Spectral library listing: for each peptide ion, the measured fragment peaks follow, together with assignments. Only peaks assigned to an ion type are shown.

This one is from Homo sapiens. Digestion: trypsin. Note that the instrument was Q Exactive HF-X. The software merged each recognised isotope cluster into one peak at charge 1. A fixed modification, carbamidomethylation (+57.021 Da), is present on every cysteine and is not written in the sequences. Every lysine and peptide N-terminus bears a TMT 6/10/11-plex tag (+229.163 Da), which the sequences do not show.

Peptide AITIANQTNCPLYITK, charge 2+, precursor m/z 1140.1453
183.150(58) <PL-CO internal>
211.145(75) <PL internal>
230.171(896) <cleaved tag>
273.213(238) <a1>
301.208(846) <b1>
371.176(83) <CPL internal>
374.208(111) <PLY internal>
376.277(518) <y1>
386.297(233) <a2>
414.292(699) <b2>
477.325(696) <y2>
487.345(73) <a3>
497.330(169) <b3-H2O>
515.340(1000) <b3>
590.409(399) <y3>
600.430(162) <a4>
610.414(172) <b4-H2O>
628.425(579) <b4>
699.462(501) <b5>
753.473(373) <y4>
813.505(257) <b6>
941.565(250) <b7>
963.611(516) <y6>
1042.612(134) <b8>
1123.641(167) <y7>
1156.652(105) <b9>
1237.684(107) <y8>
1288.690(89) <a10>
1299.662(70) <b10-NH3>
1316.686(270) <b10>
1338.732(118) <y9>
1526.823(50) <b12>
1580.832(64) <y11>
1651.870(86) <y12>
2279.287(255) <p>
Estimated confidence: 0.99